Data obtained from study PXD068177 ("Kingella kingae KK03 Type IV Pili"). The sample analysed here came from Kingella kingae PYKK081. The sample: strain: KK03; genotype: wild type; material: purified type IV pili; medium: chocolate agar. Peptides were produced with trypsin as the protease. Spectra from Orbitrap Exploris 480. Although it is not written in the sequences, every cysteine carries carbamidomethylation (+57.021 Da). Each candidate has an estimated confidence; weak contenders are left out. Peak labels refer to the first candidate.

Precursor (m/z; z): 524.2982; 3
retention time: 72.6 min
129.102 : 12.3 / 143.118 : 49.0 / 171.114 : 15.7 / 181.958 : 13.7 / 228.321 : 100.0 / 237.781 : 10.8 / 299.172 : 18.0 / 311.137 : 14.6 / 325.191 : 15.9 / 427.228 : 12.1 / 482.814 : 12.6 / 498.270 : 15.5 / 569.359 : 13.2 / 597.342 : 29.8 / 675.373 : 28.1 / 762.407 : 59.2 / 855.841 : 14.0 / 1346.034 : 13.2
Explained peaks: y7 at 675.373; y8 at 762.407; b2 at 171.114; b3 at 299.172; b5 at 427.228; b6 at 498.270; b7 at 597.342; y1-H2O at 129.102; a2 at 143.118
Peptide call: GIQAGAVLVSGSEAAIK - 0.90
PTMs: none | Precursor mass error: +0.1 ppm | Intensity explained: 54% | Cleavages seen: 7 of 16 | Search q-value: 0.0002 | Neutral mass: 1569.873 Da